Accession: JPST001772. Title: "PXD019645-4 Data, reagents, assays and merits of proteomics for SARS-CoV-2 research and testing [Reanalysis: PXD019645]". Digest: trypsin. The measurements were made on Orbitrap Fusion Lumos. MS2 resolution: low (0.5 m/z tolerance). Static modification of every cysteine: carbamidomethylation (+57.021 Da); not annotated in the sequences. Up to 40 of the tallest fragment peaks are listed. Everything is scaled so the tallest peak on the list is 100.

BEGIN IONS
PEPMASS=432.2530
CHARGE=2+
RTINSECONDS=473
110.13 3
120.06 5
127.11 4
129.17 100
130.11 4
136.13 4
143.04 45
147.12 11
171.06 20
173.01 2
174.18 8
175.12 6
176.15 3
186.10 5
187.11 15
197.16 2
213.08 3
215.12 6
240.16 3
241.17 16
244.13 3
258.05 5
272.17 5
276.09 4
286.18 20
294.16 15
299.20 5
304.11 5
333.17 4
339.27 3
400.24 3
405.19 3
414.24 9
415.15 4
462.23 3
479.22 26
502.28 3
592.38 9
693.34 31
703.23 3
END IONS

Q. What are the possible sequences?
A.
- AVTLGQFK (confidence 99%)

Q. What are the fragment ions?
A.
129.17	y1-H2O
143.04	a2
693.34	y6
479.22	y4
171.06	b2
294.16	y2
147.12	y1
592.38	y5
414.24	a5
272.17	b3
120.06	imm. F
276.09	y2-H2O
240.16	y4²⁺
244.13	a3
405.19	y3-NH3
462.23	y4-NH3

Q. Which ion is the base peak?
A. The peak at m/z 129.17 belongs to y1-H2O, i.e. the last residue (K), charge 1+ after loss of water.